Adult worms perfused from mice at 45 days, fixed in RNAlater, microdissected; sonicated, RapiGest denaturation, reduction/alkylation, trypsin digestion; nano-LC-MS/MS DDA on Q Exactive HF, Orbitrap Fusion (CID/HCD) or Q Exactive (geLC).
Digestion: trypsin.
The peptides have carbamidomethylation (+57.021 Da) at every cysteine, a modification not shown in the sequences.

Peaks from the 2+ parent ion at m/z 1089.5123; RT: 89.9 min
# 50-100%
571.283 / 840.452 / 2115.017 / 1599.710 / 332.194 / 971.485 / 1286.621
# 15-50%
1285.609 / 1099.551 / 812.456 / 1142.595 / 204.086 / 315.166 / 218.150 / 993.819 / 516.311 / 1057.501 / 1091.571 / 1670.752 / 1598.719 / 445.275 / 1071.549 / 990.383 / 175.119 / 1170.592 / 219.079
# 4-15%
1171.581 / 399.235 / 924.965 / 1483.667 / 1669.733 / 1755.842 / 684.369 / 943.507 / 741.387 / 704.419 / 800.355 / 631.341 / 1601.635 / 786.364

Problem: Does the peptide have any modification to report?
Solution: Yes, it carries oxidation on M13.

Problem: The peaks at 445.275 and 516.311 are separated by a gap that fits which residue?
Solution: The spacing of 71.036 matches alanine (A), whose residue mass is 71.037.

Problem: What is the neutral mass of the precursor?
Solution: The calculation (m/z − 1.00728) × 2 returns 2177.010 Da.

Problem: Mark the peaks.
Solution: y2 at 218.15; y3 at 332.19; y4 at 445.28; y5 at 516.31; y6 at 631.34; b3 at 399.24; b5 at 571.28; b6 at 684.37; b7 at 741.39; b8 at 840.45; b9 at 971.49; b10 at 1099.55; b11 at 1170.59; b12 at 1285.61; y3-NH3 at 315.17; a8 at 812.46; a9 at 943.51; a11 at 1142.60; b12 isotope at 1286.62

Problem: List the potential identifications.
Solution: RLEGDIGVMQADM[+15.9949]DDAINAK (99%)

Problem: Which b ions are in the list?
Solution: b3, b5, b6, b7, b8, b9, b10, b11 and b12.

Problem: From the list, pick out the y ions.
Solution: y2, y3, y4, y5 and y6.

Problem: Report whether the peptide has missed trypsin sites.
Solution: The enzyme failed to cut after R1, giving a count of 1.

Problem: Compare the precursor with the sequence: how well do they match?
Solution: Using the theoretical m/z of 1089.5119, one obtains an error of +0.4 ppm.